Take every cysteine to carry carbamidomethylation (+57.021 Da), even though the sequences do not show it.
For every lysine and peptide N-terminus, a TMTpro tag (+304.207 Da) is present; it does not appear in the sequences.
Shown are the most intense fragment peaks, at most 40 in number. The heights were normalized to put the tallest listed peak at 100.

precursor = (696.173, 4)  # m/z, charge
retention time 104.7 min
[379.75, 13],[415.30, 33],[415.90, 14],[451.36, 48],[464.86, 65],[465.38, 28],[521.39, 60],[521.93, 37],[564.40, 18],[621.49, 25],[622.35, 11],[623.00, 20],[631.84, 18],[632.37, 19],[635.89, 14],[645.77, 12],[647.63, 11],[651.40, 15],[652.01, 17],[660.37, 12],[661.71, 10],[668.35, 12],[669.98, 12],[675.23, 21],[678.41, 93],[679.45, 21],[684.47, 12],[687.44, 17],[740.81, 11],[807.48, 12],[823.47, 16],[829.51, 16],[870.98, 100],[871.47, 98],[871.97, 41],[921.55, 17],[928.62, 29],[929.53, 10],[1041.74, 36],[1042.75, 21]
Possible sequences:
- ILNLAVIPGDGIGPEVVAQGLK 0.90
Calculated monoisotopic mass: 2780.6661 Da
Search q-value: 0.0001
From protein: 3-isopropylmalate dehydrogenase (leuB, A0A291QGM3)
Taxon: Streptomyces formicae
Residues whose order the peaks leave open: I1-A5, P8-G11, P14-Q19
Fragment assignments:
m/z 870.98: y15^2
m/z 464.86: b6^2
m/z 521.39: b7^2
m/z 451.36: y1
m/z 1041.74: b7
m/z 415.30: b5^2
m/z 928.62: b6
m/z 621.49: y3
m/z 1042.75: b7 iso1
m/z 623.00: y9^2
m/z 564.40: y2
m/z 829.51: b5
m/z 651.40: y10^2
m/z 684.47: b11^2
m/z 622.35: y3 iso1
m/z 929.53: b6 iso1

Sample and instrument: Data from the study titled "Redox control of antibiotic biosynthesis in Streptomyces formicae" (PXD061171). Sample species: Streptomyces formicae. The peptides result from digestion with trypsin. For these measurements the instrument was Orbitrap Eclipse and fragmentation was done by CID. Expect fragment mass errors of up to 0.5 m/z.